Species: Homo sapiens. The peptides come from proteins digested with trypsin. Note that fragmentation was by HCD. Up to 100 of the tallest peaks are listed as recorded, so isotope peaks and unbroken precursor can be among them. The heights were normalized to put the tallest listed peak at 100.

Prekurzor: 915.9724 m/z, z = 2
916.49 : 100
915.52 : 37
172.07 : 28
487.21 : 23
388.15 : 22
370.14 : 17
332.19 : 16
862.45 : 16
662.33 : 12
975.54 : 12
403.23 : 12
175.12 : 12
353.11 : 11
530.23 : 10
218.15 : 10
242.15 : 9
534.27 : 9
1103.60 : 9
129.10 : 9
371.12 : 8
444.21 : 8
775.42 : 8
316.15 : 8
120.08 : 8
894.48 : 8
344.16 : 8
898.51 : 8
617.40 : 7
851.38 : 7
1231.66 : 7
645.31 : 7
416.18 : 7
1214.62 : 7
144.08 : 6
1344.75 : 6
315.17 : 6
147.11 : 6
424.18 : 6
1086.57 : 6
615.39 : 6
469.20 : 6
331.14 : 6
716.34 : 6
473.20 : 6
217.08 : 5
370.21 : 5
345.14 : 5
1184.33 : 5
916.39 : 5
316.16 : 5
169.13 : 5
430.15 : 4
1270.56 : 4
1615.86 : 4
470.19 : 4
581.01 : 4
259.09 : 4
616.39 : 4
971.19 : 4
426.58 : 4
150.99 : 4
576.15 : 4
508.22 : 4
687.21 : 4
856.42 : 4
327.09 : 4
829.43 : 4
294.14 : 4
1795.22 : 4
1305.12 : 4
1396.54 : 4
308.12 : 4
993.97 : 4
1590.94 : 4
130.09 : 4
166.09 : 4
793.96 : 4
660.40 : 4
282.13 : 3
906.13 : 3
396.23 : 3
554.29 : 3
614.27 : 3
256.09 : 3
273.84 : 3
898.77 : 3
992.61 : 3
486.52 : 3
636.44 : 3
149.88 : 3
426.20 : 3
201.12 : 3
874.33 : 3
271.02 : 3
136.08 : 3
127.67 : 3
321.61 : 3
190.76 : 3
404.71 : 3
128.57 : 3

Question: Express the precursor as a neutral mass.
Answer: Result 1829.930 Da; calc: (m/z − 1.00728) × 2.

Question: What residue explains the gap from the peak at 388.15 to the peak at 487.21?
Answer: The match is valine (V): gap 99.06, residue mass 99.07.

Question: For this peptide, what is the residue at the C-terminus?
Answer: K = lysine.

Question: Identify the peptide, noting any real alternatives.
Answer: [+43.0058]-QTDVLQQLSIQMANAK - 99%

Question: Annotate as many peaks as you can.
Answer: y1-H2O = 129.10, y1-NH3 = 130.09, a1 = 144.08, y1 = 147.11, b1 = 172.07, y2-NH3 = 201.12, TD internal = 217.08, y2 = 218.15, LQ internal = 242.15, b2-NH3 = 256.09, y3-NH3 = 315.17, TDV internal = 316.15, QMA internal = 331.14, y3 = 332.19, b3-H2O = 370.14, LQQ internal = 370.21, b3-NH3 = 371.12, b3 = 388.15, y4 = 403.23, b4-H2O = 469.20, b4-NH3 = 470.19, b4 = 487.21, y5 = 534.27, y6-NH3 = 645.31, y6 = 662.33, y7 = 775.42, b7 = 856.42, y8 = 862.45, y9 = 975.54, y10-NH3 = 1086.57, y10 = 1103.60, y11-NH3 = 1214.62, y11 = 1231.66, y12 = 1344.75

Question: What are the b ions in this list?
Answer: b1, b3, b4 and b7.